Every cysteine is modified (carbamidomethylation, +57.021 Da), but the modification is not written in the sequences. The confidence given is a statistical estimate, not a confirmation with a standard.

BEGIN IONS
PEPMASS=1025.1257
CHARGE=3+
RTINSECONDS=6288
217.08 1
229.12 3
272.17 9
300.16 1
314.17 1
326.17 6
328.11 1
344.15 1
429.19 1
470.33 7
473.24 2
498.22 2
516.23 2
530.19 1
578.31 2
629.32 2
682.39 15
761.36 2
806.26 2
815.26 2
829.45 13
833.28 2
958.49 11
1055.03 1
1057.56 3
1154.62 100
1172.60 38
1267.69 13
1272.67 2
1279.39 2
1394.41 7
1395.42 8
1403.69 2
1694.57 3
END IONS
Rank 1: EESEDNEDDSEDIDAILPVEFPALEPR
Probability: 90%
Monoisotopic mass: 3072.3571 Da
Error: -0.6 ppm
Explained intensity: 75%
Backbone bonds with an ion: 10 of 26
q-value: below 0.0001
From protein: SKI2 protein (SMACR_06856, A0A8S8ZM36)
Taxon: Sordaria macrospora
Residues the ladder does not order: E1-E7, D8-E11, I13-I16, P22-E25, P26-R27
Ions assigned: 272.17 y(2) +PR | 682.39 y(6) | 829.45 y(7) +F | 958.49 y(8) +E | 1057.56 y(9) +V | 1154.62 y(10) +P | 1267.69 y(11) +L | 833.28 b(7) | 1279.39 b(11) | 1394.41 b(12) +D | 1055.03 y(19)-NH3++ | 328.11 b(3)-H2O | 815.26 b(7)-H2O | 217.08 int. ES | 229.12 int. DI | 300.16 int. IDA | 326.17 int. PVE | 344.15 int. DID | 1395.42 b(12) 13C

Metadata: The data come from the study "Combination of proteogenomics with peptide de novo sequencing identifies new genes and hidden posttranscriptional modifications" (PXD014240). Organism of origin: Sordaria macrospora. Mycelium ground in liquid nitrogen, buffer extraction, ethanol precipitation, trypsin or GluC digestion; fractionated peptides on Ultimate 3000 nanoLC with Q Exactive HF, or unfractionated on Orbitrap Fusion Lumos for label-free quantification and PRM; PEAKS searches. Conditions of this sample: strain: R19027 (wild type); genotype: wild type; genome: PRJNA391581; material: mycelium; time: 7 days; medium: BMM liquid medium; method: trypsin digestion, pH 8. The digest was prepared with trypsin.